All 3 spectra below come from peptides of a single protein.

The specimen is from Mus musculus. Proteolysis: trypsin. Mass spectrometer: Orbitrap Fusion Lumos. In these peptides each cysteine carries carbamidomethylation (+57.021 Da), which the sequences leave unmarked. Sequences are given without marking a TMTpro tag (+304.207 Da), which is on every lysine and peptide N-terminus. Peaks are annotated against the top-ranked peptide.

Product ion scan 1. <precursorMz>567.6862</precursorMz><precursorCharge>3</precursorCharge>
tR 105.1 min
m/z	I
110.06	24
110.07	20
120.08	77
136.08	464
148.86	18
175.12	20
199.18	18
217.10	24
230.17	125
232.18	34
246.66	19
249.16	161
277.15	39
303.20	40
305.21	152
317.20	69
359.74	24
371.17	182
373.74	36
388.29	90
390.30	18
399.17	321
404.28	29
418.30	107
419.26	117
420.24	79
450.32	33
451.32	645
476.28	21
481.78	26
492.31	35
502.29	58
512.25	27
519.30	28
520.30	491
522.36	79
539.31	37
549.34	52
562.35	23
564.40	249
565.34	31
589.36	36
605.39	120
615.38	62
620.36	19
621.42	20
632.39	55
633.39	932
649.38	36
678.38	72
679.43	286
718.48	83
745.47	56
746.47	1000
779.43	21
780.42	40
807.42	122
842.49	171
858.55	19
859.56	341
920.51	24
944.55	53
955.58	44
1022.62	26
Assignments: 451.32 y1; 679.43 y3; 842.49 y4; 955.58 y5; 419.26 b1; 520.30 b2; 633.39 b3; 746.47 b4; 859.56 b5; 1022.62 b6; 502.29 b2-H2O; 615.38 b3-H2O; 492.31 a2; 605.39 a3; 718.48 a4; 249.16 int IY-CO; 277.15 int IY; 136.08 Imm-Y; 305.21 cleaved tag
Putative peptide: NTLIIYLDK [very likely, 95%]

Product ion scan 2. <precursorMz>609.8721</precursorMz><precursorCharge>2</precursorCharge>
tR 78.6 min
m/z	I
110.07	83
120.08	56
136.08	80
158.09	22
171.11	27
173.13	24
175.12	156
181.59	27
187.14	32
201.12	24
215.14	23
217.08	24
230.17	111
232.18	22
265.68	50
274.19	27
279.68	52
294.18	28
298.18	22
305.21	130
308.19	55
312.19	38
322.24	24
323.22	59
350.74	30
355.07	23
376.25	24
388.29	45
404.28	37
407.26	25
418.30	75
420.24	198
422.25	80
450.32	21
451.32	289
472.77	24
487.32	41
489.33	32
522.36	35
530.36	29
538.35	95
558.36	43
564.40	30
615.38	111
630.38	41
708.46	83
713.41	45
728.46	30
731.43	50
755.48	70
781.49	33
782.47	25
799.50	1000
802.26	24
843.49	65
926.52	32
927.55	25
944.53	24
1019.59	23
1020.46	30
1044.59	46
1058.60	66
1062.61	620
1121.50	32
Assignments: 175.12 y1; 274.19 y2; 799.50 y7; 420.24 b1; 630.38 b3; 731.43 b4; 158.09 y1-NH3; 781.49 y7-H2O; 782.47 y7-NH3; 713.41 b4-H2O; 927.55 b6-H2O; 294.18 int PLT-H2O; 312.19 int PLT; 305.21 cleaved tag
Putative peptide: DPLTITVR [near certain, 98%]

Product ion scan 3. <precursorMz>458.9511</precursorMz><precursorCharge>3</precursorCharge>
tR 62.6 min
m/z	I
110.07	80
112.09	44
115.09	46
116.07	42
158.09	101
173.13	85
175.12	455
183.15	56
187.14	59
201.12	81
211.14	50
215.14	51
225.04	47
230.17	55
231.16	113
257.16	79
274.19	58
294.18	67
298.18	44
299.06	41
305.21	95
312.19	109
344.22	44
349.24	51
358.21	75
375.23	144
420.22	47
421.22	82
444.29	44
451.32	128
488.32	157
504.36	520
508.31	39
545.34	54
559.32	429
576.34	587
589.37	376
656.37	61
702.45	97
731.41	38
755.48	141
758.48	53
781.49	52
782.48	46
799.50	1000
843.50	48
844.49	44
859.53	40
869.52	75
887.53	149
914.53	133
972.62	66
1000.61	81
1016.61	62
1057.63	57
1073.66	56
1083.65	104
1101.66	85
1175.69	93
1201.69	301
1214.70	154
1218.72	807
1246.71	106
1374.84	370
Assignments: 175.12 y1; 274.19 y2; 375.23 y3; 488.32 y4; 589.37 y5; 702.45 y6; 799.50 y7; 914.53 y8; 231.16 b1++; 576.34 b2; 887.53 b5; 1000.61 b6; 1101.66 b7; 158.09 y1-NH3; 257.16 y2-NH3; 358.21 y3-NH3; 781.49 y7-H2O; 782.48 y7-NH3; 559.32 b2-NH3; 656.37 b3-NH3; 869.52 b5-H2O; 1083.65 b7-H2O; 859.53 a5; 972.62 a6; 1073.66 a7; 1374.84 precursor; 173.13 int TV-CO; 183.15 int PL-CO; 187.14 int LT-CO; 201.12 int TV; 211.14 int PL; 215.14 int LT; 294.18 int PLT-H2O; 312.19 int PLT; 112.09 Imm-R-NH3; 305.21 cleaved tag
Putative peptide: RDPLTITVR [near certain, 99%]

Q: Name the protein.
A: Complement C3 (C3, Q2UVX4, Bos taurus).